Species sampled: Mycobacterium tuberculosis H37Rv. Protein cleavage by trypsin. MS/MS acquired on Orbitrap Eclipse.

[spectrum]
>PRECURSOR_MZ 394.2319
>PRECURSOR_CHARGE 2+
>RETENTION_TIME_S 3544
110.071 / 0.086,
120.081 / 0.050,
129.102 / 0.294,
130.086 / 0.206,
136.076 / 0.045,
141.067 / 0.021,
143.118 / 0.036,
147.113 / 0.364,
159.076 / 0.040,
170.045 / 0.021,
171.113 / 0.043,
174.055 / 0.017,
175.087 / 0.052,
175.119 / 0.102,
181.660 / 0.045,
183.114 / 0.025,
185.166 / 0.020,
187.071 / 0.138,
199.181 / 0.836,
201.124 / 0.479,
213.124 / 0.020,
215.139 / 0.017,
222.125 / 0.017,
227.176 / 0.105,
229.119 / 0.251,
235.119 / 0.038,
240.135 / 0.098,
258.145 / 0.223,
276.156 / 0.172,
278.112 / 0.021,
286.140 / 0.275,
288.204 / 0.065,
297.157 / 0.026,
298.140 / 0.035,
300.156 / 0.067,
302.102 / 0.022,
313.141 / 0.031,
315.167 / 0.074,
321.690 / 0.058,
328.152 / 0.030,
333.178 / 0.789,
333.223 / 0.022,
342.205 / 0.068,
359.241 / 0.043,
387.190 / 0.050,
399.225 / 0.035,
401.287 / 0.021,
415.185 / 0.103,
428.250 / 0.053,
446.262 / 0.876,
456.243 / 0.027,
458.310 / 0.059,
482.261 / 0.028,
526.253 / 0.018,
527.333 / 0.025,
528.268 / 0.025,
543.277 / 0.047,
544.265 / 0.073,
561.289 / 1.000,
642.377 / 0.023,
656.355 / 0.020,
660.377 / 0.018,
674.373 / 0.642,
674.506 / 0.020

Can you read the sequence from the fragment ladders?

In neutral form, the 2+ precursor at m/z 394.2319 has a mass of 786.449 Da.

With water plus a proton (19.018) as the starting point, the y ladder from the C-terminus reads:
y1 147.113: +128.095 = K
y2 276.156: +129.043 = E
y3 333.178: +57.022 = G
y4 446.262: +113.084 = L/I
y5 561.289: +115.027 = D
y6 674.373: +113.084 = L/I
Beyond the last y ion, up to the whole peptide (MH+): 113.08 = L/I

Starting from a proton (1.007), the b series reads from the N-terminus:
b2 227.176: +226.169 = possibly L/I + L/I
b3 342.205: +115.029 = D

LLDLGEK matches; calculated mass 786.449 Da. Caveat: nothing in these steps tells L from I.

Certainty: near certain
Marked peaks:
- y1-H2O, 129.102
- y1-NH3, 130.086
- int LG-CO, 143.118
- y1, 147.113
- int GE-CO, 159.076
- int LG, 171.113
- int GE, 187.071
- a2, 199.181
- int LD-CO, 201.124
- b2, 227.176
- int LD, 229.119
- y2-H2O, 258.145
- y2, 276.156
- int DLG, 286.140
- int LGE, 300.156
- y3-H2O, 315.167
- y3, 333.178
- b3, 342.205
- int LDLG, 399.225
- int DLGE, 415.185
- y4-H2O, 428.250
- y4, 446.262
- y5-H2O, 543.277
- y5-NH3, 544.265
- y5, 561.289
- y6, 674.373